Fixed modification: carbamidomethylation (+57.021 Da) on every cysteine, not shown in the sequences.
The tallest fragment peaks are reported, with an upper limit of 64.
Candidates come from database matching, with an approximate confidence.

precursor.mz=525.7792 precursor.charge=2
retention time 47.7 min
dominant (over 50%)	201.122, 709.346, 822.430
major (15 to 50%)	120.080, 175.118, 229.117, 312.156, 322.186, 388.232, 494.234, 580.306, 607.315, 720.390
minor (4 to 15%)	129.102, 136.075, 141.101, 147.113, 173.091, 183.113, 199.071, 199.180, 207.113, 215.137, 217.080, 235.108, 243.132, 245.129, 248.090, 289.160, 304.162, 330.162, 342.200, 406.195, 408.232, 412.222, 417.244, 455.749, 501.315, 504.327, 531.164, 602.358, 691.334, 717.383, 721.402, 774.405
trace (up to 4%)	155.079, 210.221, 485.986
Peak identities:
* 175.118 = y1 +R
* 304.162 = y2 +E
* 417.244 = y3 +L
* 580.306 = y4 +Y
* 709.346 = y5 +E
* 822.430 = y6 +I
* 229.117 = b2 +DI
* 342.200 = b3 +I
* 691.334 = y5-H2O
* 201.122 = a2
* 215.137 = int(IE-CO)
* 243.132 = int(IE)
* 406.195 = int(IEY)
* 136.075 = imm. Y
Top hit: DIIEYLER, 0.99
Molecular formula: C47H75N11O16
Monoisotopic mass: 1049.5393 Da
Precursor mass error: +4.3 ppm
Bond coverage: 6 of 7
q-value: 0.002
From protein: General transcription and DNA repair factor IIH helicase/translocase subunit XPB (xpb-1, Q95PZ4)
Position in protein: 135-142
Protein's organism: Caenorhabditis elegans
Measured neutral mass: 1049.544 Da
Residues the ladder does not order: D1-I2

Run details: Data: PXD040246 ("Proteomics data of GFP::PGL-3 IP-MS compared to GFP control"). Taxonomy: Caenorhabditis elegans. Sample conditions: material: embryos; treatment: heat stress (26 °C); extract: GFP-Trap immunoprecipitation. Digested with trypsin. Spectra were acquired by HCD fragmentation; the instrument was Orbitrap Exploris 480.